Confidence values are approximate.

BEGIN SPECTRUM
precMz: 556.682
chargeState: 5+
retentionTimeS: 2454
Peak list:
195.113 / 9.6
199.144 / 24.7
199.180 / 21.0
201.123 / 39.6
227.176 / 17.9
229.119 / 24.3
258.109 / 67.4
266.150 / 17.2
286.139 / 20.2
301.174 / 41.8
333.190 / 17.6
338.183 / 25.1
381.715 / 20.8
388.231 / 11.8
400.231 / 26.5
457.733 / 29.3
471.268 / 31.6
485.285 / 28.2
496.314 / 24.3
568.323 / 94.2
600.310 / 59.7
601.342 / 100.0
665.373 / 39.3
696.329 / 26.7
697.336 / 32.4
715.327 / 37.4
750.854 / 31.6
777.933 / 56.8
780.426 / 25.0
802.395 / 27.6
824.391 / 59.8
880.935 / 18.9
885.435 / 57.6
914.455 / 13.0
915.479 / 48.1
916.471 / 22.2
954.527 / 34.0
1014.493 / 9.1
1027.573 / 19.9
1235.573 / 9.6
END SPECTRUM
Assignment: DAALFSGDDLKHAHHHPPAPPPAAGPR [0.90]
PTMs: none | Calculated monoisotopic mass: 2778.3739 Da | Cleavages seen: 7 of 26 | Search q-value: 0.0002 | Neutral mass: 2778.374 Da
Labelled peaks:
258.109  b3
266.150  int(PPA)
333.190  y7++
381.715  y8++
400.231  y4
471.268  y5
568.323  y6
665.373  y7
1027.573  y11

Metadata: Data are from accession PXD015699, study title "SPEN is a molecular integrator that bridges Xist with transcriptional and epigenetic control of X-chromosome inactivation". The sample comes from Mus musculus. Sample details: material: nuclear extract; extract: GFP-trap immunoprecipitate. The proteins had been digested by trypsin. Acquired on Q Exactive HF-X with HCD.